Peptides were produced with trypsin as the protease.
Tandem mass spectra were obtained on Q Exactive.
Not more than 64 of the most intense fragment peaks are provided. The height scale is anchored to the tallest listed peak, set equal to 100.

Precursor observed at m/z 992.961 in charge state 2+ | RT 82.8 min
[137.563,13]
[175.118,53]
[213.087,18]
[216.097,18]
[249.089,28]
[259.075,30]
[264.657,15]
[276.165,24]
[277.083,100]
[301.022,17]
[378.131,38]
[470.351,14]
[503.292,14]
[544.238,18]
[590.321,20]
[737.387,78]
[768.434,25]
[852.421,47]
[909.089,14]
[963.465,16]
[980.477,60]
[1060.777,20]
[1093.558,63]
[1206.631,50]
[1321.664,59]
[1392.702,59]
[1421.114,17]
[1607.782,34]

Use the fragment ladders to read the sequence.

Precursor: m/z 992.961; charge: 2+; neutral mass: 1983.907 Da.

y ladder, read from the C-terminal end, beginning with water plus a proton (19.018):
y1 175.118: +156.100 = R
y2 276.165: +101.047 = T
y4 503.292: +227.127 = tentatively A + R, or L/I + N, or Q + V, order unknown
y5 590.321: +87.029 = S
y6 737.387: +147.066 = F
y7 852.421: +115.034 = D
y8 980.477: +128.056 = Q
y9 1093.558: +113.081 = L/I
y10 1206.631: +113.073 = L/I
y11 1321.664: +115.033 = D
y12 1392.702: +71.038 = A
y14 1607.782: +215.080 = tentatively N + T, or Q + S, order unknown
Delta (MH+ - last y): 377.13 = residues left unassigned

b series from the N-terminal end, starting value H+ (1.007):
b2 277.083: +276.076 = tentatively E + M(+15.99), order unknown
b3 378.131: +101.048 = T

What the steps support is [276.076 Da]T[215.080 Da]ADLLQDFS[227.127 Da]TR; they leave the rest open. L = Leu or Ile.

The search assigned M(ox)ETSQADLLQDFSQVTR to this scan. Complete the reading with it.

Gap 276.076 -> M(ox)E (276.078)
Gap 215.080 -> SQ (215.091)
Gap 227.127 -> QV (227.127)
Calculated mass 1983.921 Da; observed 1983.907 Da.

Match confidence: near certain, 99%
Annotated peaks: b2 = 277.083; y6 = 737.387; y9 = 1093.558; y8 = 980.477; y11 = 1321.664; y12 = 1392.702; y1 = 175.118; y10 = 1206.631; y7 = 852.421; b3 = 378.131; y14 = 1607.782; b2-H2O = 259.075; a2 = 249.089; y2 = 276.165; y5 = 590.321; b2-CH4SO = 213.087; internal SQ = 216.097; y4 = 503.292